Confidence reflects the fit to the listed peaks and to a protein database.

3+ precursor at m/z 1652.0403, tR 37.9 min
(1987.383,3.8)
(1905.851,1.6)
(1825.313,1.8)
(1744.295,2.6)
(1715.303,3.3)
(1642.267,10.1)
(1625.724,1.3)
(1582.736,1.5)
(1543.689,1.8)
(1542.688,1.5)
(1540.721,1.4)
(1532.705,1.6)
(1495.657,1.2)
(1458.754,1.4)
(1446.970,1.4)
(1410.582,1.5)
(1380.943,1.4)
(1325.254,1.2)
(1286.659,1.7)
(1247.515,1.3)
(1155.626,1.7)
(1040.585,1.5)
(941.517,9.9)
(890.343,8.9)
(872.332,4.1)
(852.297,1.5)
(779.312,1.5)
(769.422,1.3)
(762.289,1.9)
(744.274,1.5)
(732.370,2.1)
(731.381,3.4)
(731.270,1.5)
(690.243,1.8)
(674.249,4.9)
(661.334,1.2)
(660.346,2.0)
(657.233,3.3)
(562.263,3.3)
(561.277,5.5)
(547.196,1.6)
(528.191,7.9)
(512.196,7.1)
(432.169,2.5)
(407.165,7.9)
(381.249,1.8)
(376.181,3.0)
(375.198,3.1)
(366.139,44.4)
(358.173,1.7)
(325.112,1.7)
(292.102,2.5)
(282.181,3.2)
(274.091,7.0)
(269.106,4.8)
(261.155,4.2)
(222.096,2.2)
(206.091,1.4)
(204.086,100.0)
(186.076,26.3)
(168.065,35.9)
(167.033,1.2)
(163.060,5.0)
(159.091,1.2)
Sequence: MHYDQSQPPYYNVTAMNVPIAVWNGGK with an N-glycan of about 1874 Da, composition not settled - good
Peak identities:
ion	m/z
immonium W	159.091
HexNAc-2H2O oxonium	168.065
HexNAc-H2O oxonium	186.076
HexNAc oxonium	204.086
y3	261.155
b2	269.106
int PIA	282.181
y4-NH3	358.173
HexHexNAc oxonium	366.139
y4	375.198
int VPIA	381.249
b3	432.169
HexHexNAcFuc oxonium	512.196
Hex2HexNAc oxonium	528.191
b4	547.196
y5	561.277
y6	660.346
y7	731.381
b6-H2O	744.274
b6	762.289
b7-H2O	872.332
b7	890.343
y9	941.517
y10	1040.585
b10	1247.515
b11	1410.582
Y0^2	1540.721
Y1^2	1642.267
Y1+Fuc^2	1715.303
Y4^2	1905.851

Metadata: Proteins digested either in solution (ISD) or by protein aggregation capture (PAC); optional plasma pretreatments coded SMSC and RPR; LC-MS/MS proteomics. The protease used was trypsin. Which fragmentation method? HCD.